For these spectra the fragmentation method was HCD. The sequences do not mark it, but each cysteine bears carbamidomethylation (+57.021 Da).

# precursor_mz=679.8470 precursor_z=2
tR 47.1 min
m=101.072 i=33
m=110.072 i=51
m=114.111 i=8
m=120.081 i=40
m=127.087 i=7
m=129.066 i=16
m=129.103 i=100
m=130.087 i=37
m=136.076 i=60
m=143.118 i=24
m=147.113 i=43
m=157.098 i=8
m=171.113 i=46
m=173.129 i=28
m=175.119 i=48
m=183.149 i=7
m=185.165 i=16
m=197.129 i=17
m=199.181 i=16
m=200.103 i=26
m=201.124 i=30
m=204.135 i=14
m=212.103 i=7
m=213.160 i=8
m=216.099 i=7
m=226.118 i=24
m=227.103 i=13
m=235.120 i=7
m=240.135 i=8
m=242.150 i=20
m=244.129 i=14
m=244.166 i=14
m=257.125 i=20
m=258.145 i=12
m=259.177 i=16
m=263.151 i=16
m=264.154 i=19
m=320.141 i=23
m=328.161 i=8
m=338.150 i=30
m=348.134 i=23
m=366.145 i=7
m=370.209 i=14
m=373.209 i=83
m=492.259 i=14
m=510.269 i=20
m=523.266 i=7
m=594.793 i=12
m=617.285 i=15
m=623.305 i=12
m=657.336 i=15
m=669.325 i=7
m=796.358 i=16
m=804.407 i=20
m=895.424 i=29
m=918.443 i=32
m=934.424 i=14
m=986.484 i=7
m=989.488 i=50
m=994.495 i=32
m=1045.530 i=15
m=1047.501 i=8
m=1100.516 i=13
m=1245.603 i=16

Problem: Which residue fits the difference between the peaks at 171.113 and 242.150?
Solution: The gap is 71.037, which matches alanine (A), residue mass 71.037.

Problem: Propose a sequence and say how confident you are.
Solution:
1. LGAQANFFHPEK - very high, 99%

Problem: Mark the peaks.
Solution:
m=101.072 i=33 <imm. Q>
m=110.072 i=51 <imm. H>
m=114.111 i=8 <?>
m=120.081 i=40 <imm. F>
m=127.087 i=7 <?>
m=129.066 i=16 <internal GA>
m=129.103 i=100 <y1-18>
m=130.087 i=37 <y1-17>
m=136.076 i=60 <?>
m=143.118 i=24 <a2>
m=147.113 i=43 <y1>
m=157.098 i=8 <?>
m=171.113 i=46 <b2>
m=173.129 i=28 <?>
m=175.119 i=48 <?>
m=183.149 i=7 <?>
m=185.165 i=16 <?>
m=197.129 i=17 <?>
m=199.181 i=16 <?>
m=200.103 i=26 <internal AQ>
m=201.124 i=30 <?>
m=204.135 i=14 <?>
m=212.103 i=7 <?>
m=213.160 i=8 <?>
m=216.099 i=7 <?>
m=226.118 i=24 <?>
m=227.103 i=13 <internal PE>
m=235.120 i=7 <internal HP>
m=240.135 i=8 <?>
m=242.150 i=20 <b3>
m=244.129 i=14 <?>
m=244.166 i=14 <?>
m=257.125 i=20 <internal GAQ>
m=258.145 i=12 <y2-18>
m=259.177 i=16 <?>
m=263.151 i=16 <?>
m=264.154 i=19 <?>
m=320.141 i=23 <?>
m=328.161 i=8 <internal GAQA>
m=338.150 i=30 <?>
m=348.134 i=23 <?>
m=366.145 i=7 <?>
m=370.209 i=14 <b4>
m=373.209 i=83 <y3>
m=492.259 i=14 <y4-18>
m=510.269 i=20 <y4>
m=523.266 i=7 <?>
m=594.793 i=12 <y10^2>
m=617.285 i=15 <?>
m=623.305 i=12 <y11^2>
m=657.336 i=15 <y5>
m=669.325 i=7 <?>
m=796.358 i=16 <?>
m=804.407 i=20 <y6>
m=895.424 i=29 <?>
m=918.443 i=32 <y7>
m=934.424 i=14 <?>
m=986.484 i=7 <b9>
m=989.488 i=50 <y8>
m=994.495 i=32 <?>
m=1045.530 i=15 <?>
m=1047.501 i=8 <?>
m=1100.516 i=13 <y9-17>
m=1245.603 i=16 <y11>